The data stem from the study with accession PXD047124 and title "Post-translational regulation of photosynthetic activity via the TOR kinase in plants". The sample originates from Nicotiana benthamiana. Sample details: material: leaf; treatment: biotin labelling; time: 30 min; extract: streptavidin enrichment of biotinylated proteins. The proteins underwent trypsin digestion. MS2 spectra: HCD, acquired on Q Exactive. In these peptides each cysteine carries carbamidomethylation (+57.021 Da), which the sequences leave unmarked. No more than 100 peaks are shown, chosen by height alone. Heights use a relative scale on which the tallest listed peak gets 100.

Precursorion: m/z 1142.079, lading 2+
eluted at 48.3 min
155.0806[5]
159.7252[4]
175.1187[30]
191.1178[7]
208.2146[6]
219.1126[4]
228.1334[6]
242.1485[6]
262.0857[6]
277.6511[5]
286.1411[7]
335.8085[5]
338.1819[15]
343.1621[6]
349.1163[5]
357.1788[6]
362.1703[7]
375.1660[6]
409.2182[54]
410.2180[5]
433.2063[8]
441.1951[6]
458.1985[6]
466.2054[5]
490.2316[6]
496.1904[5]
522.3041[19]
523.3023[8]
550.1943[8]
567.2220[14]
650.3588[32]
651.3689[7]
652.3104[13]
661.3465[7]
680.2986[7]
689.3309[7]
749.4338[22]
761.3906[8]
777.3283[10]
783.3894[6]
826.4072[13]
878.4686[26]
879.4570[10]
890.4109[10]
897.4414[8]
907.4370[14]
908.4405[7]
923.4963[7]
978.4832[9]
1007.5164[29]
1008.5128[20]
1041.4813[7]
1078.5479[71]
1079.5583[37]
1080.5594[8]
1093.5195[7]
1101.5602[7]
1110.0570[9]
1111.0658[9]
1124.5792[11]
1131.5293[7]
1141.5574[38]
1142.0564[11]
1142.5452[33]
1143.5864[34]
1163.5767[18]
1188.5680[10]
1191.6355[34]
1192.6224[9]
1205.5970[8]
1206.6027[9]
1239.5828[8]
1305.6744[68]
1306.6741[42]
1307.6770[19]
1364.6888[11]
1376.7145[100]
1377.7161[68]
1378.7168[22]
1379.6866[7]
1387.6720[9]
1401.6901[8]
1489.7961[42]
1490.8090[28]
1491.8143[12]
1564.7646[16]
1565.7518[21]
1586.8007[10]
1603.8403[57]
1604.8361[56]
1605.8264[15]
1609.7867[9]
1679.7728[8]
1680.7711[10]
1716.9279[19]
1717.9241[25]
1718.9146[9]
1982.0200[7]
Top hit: AFSNM[+15.9949]LNLANLAEEVQIAYR
Certainty: almost certain
Mods: oxidation on M5; Molecular formula: C100H159N27O32S; Explained intensity: 71%; Bond coverage: 16 of 19; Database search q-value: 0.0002; Precursor neutral mass: 2282.143 Da; Stretches of unproven order: A1-F2, S3-M5
Fragment annotation: 175.1187 is y1 | 338.1819 is y2 | 409.2182 is y3 | 522.3041 is y4 | 650.3588 is y5 | 749.4338 is y6 | 878.4686 is y7 | 1007.5164 is y8 | 1078.5479 is y9 | 1191.6355 is y10 | 1305.6744 is y11 | 1376.7145 is y12 | 1489.7961 is y13 | 1603.8403 is y14 | 1716.9279 is y15 | 219.1126 is b2 | 567.2220 is b5 | 680.2986 is b6 | 907.4370 is b8 | 1205.5970 is b11 | 1586.8007 is y14-NH3 | 550.1943 is b5-NH3 | 777.3283 is b7-NH3 | 890.4109 is b8-NH3 | 1188.5680 is b11-NH3 | 1387.6720 is b13-H2O | 191.1178 is a2 | 652.3104 is a6 | 228.1334 is int LN | 242.1485 is int QI | 262.0857 is int NM[+15.9949] | 349.1163 is int SNM[+15.9949] | 357.1788 is int EVQ | 375.1660 is int NM[+15.9949]L | 410.2180 is y3 M+1 | 523.3023 is y4 M+1 | 908.4405 is b8 M+1 | 1008.5128 is y8 M+1 | 1079.5583 is y9 M+1 | 1080.5594 is y9 M+2 | 1206.6027 is b11 M+1 | 1306.6741 is y11 M+1 | 1307.6770 is y11 M+2 | 1377.7161 is y12 M+1 | 1378.7168 is y12 M+2 | 1490.8090 is y13 M+1 | 1491.8143 is y13 M+2 | 1604.8361 is y14 M+1 | 1605.8264 is y14 M+2 | 1717.9241 is y15 M+1 | 1718.9146 is y15 M+2